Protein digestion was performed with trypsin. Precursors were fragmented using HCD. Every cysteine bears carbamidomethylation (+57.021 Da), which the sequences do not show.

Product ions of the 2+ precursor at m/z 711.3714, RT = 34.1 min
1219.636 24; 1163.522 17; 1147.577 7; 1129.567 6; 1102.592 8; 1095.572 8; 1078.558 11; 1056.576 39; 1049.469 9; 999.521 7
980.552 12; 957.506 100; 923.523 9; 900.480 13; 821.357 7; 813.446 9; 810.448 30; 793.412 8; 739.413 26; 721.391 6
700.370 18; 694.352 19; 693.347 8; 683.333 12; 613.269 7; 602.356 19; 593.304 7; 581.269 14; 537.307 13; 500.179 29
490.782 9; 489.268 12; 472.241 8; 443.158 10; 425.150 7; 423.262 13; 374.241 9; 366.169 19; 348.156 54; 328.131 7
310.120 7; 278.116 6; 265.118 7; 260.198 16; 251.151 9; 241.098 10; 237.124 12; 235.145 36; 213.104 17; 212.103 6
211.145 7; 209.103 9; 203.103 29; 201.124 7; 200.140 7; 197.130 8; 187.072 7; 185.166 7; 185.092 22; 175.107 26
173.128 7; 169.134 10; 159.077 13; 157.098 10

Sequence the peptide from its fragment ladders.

Precursor m/z 711.3714 at 2+ works out to 1420.728 Da neutral mass.

y ladder, starting at 19.018 for water plus a proton, read from the C-terminus:
y2 260.198: +241.180 = possibly K + L/I (order not shown)
y3 423.262: +163.064 = Y
y4 537.307: +114.045 = N
y5 700.370: +163.063 = Y
y6 813.446: +113.076 = L/I
y7 900.480: +87.034 = S
y8 957.506: +57.026 = G
y9 1056.576: +99.070 = V
y10 1219.636: +163.060 = Y
Last y -> MH+ (whole peptide): 202.10 = tentatively T + T

b ladder as read from the N-terminus, with a proton (1.007) as the base:
b2 203.103: +202.096 = possibly A + M, or T + T (order not shown)
b3 366.169: +163.066 = Y

Result: {202.096}YVGSLYNY{241.180}, incomplete where a mass is shown. Each L may be isoleucine.

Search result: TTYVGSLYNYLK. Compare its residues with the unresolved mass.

TT weighs 202.095, for the gap of 202.096.
LK weighs 241.179, for the gap of 241.180.
Peptide mass: 1420.724 Da (calculated).

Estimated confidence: high, 99%
Annotated peaks:
157.10 → internal-VG
173.13 → internal-SL-CO
175.11 → a2
185.09 → b2-H2O
201.12 → internal-SL
203.10 → b2
237.12 → internal-TY-CO
260.20 → y2
265.12 → internal-TY
278.12 → internal-YN
348.16 → b3-H2O
366.17 → b3
423.26 → y3
537.31 → y4
700.37 → y5
813.45 → y6
900.48 → y7
957.51 → y8
1056.58 → y9
1219.64 → y10